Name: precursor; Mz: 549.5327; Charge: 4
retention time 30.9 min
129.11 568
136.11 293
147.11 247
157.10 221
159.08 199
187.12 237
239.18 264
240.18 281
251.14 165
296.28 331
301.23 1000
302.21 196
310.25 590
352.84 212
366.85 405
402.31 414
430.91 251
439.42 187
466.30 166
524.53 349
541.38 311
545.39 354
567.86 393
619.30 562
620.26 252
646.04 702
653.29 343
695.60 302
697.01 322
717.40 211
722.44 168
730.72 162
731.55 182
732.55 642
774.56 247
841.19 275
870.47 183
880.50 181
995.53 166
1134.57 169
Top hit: THNEHLAGVLKDYSDITPGK (very high)
Elemental formula: C96H151N27O32; Monoisotopic mass: 2194.1018 Da; Protein: General transcription factor IIE subunit 2 (Gtf2e2, Q9D902); Observed mass: 2194.102 Da; Residues whose order the peaks leave open: T1-H2, N3-H5, V9-K11, S14-D15, P18-G19
Ions assigned: {"y3": 301.23, "y14++": 732.55, "b5++": 310.25, "y1-H2O": 129.11, "b5": 619.30, "y4": 402.31, "b6++": 366.85, "parent-H2O++++": 545.39, "y18+++": 653.29, "y13++": 697.01, "Imm-Y": 136.11, "b15++": 841.19, "b2": 239.18, "b5 isotope": 620.26, "b8++": 430.91, "b14-H2O++": 774.56, "y1": 147.11, "y2-NH3": 187.12, "y7": 717.40, "b12+++": 439.42, "y8": 880.50, "y9": 995.53}

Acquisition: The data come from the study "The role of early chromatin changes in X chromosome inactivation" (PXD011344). The sample was obtained from Mus musculus. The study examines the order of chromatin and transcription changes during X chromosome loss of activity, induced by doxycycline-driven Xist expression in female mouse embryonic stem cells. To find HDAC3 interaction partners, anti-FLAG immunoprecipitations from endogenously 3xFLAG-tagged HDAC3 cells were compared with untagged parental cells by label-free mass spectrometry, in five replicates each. Sample conditions: strain: TX1072 female embryonic stem cell line or derived clone; material: embryonic stem cell nuclear extract; extract: anti-FLAG immunoprecipitation, on-bead digest. The digesting enzyme was trypsin. Measured on Orbitrap Fusion (HCD). Expect fragment mass errors of up to 0.5 m/z.